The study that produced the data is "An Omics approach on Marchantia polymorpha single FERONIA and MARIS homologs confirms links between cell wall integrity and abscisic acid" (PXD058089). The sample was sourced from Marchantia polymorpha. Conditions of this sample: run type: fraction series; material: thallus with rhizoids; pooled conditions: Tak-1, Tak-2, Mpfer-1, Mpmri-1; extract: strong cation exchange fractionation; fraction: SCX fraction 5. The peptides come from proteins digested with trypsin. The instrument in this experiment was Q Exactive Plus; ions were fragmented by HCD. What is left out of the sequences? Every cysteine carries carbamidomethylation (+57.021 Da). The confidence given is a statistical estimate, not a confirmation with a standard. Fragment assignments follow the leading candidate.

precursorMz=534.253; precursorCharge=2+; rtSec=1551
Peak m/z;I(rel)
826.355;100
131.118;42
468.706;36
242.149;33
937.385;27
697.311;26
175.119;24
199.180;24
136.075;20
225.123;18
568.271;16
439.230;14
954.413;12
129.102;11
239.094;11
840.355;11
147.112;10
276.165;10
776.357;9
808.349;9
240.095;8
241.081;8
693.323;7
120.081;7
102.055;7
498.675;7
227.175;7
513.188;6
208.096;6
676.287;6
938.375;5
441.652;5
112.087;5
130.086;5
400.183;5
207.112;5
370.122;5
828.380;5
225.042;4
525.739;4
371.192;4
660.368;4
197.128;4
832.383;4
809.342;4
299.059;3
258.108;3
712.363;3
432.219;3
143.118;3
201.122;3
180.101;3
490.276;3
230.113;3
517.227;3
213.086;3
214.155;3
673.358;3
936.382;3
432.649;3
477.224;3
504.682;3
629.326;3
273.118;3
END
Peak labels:
m/z 175.119: y1
m/z 276.165: y2
m/z 439.230: y3
m/z 568.271: y4
m/z 697.311: y5
m/z 826.355: y6
m/z 954.413: y7
m/z 242.149: b2
m/z 371.192: b3
m/z 808.349: y6-H2O
m/z 937.385: y7-NH3
m/z 468.706: y7-H2O²⁺
m/z 225.123: b2-NH3
m/z 214.155: a2
m/z 525.739: parent-NH3²⁺
m/z 230.113: internal QE-CO
m/z 240.095: internal QE-H2O
m/z 258.108: internal QE
m/z 102.055: imm E
m/z 112.087: imm R-NH3
m/z 136.075: imm Y
Candidate sequences:
1. LQEEEYTR (very strong)
Monoisotopic mass: 1066.4931 Da
Matched intensity: 58%
Neutral mass: 1066.491 Da
Stretches of unproven order: none